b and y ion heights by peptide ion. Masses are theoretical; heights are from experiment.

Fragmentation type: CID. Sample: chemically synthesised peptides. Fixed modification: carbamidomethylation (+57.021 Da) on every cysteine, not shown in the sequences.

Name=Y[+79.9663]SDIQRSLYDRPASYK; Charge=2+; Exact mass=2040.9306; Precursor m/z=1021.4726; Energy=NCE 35
# mz | rel_int | annotation
331.069 | 3 | b2
397.208 | 1 | y3
559.180 | 2 | b4
565.298 | 15 | y5
678.357 | 8 | y11^2+
687.239 | 1 | b5
721.399 | 100 | y6
739.327 | 5 | b11^2+
742.386 | 5 | y12^2+
787.854 | 2 | b12^2+
798.928 | 94 | y13^2+
823.372 | 5 | b13^2+
836.426 | 5 | y7
843.340 | 10 | b6
856.442 | 8 | y14^2+
866.888 | 4 | b14^2+
899.958 | 16 | y15^2+
930.372 | 1 | b7
948.420 | 24 | b15^2+
999.489 | 10 | y8
1043.456 | 2 | b8
1112.573 | 3 | y9
1199.605 | 6 | y10
1206.519 | 7 | b9
1321.546 | 88 | b10
1477.647 | 9 | b11
1645.737 | 2 | b13
$$$$

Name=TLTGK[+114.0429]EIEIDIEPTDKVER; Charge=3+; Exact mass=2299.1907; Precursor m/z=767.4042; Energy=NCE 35
# mz | rel_int | annotation
266.166 | 2 | y4^2+
304.162 | 20 | y2
316.187 | 4 | b3
403.230 | 4 | y3
422.730 | 31 | y7^2+
487.251 | 4 | y8^2+
531.325 | 16 | y4
543.793 | 22 | y9^2+
601.307 | 11 | y10^2+
607.817 | 7 | b10^2+
615.346 | 9 | b5
646.352 | 9 | y5
657.849 | 36 | y11^2+
722.370 | 20 | y12^2+
728.880 | 36 | b12^2+
744.389 | 9 | b6
747.400 | 11 | y6
778.912 | 16 | y13^2+
827.930 | 2 | b14^2+
843.433 | 42 | y14^2+
844.452 | 76 | y7
857.473 | 7 | b7
885.444 | 2 | b15^2+
964.502 | 22 | y15^2+
973.495 | 16 | y8
986.515 | 13 | b8
993.013 | 71 | y16^2+
999.026 | 13 | b17^2+
1043.537 | 100 | y17^2+
1063.547 | 7 | b18^2+
1086.579 | 7 | y9
1099.599 | 4 | b9
1201.606 | 7 | y10
1214.626 | 7 | b10
1327.710 | 2 | b11
1456.753 | 4 | b12
$$$$

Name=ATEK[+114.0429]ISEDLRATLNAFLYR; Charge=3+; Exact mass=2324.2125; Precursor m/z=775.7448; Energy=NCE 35
# mz | rel_int | annotation
372.698 | 2 | b6^2+
451.266 | 1 | y3
544.273 | 4 | b4
598.335 | 5 | y4
612.846 | 6 | y10^2+
629.325 | 4 | b10^2+
657.357 | 9 | b5
664.844 | 1 | b11^2+
669.372 | 100 | y5
715.368 | 4 | b12^2+
726.902 | 9 | y12^2+
744.389 | 2 | b6
783.415 | 7 | y6
791.423 | 6 | y13^2+
828.931 | 2 | b14^2+
834.939 | 39 | y14^2+
864.450 | 3 | b15^2+
873.431 | 2 | b7
891.481 | 31 | y15^2+
896.499 | 5 | y7
988.458 | 10 | b8
997.547 | 3 | y8
1012.550 | 11 | y16^2+
1068.584 | 5 | y9
1077.071 | 6 | y17^2+
1101.542 | 1 | b9
$$$$

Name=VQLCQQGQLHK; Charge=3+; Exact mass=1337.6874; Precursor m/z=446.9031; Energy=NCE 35
# mz | rel_int | annotation
199.132 | 2 | y3^2+
228.134 | 14 | b2
284.172 | 1 | y2
341.218 | 3 | b3
397.256 | 2 | y3
499.745 | 17 | y8^2+
501.249 | 2 | b4
556.287 | 100 | y9^2+
582.336 | 3 | y5
596.798 | 4 | b10^2+
620.317 | 20 | y10^2+
$$$$

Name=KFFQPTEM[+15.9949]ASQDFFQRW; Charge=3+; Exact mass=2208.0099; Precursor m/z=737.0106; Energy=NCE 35
# mz | rel_int | annotation
276.171 | 1 | b2
361.198 | 17 | y2
392.200 | 1 | y5^2+
423.239 | 5 | b3
489.257 | 19 | y3
513.743 | 5 | y7^2+
548.760 | 5 | b9^2+
551.298 | 19 | b4
557.259 | 6 | y8^2+
592.276 | 6 | b10^2+
592.778 | 6 | y9^2+
636.325 | 26 | y4
648.350 | 6 | b5
656.306 | 9 | b11^2+
666.296 | 4 | y10^2+
713.819 | 24 | b12^2+
749.398 | 2 | b6
783.394 | 16 | y5
787.353 | 28 | b13^2+
829.867 | 38 | y13^2+
860.887 | 23 | b14^2+
878.441 | 4 | b7
893.896 | 4 | y14^2+
898.421 | 22 | y6
924.917 | 36 | b15^2+
967.431 | 2 | y15^2+
1002.967 | 100 | b16^2+
1025.476 | 3 | b8
1026.479 | 12 | y7
1040.965 | 2 | y16^2+
1096.513 | 6 | b9
1113.511 | 5 | y8
1183.545 | 4 | b10
1184.548 | 3 | y9
$$$$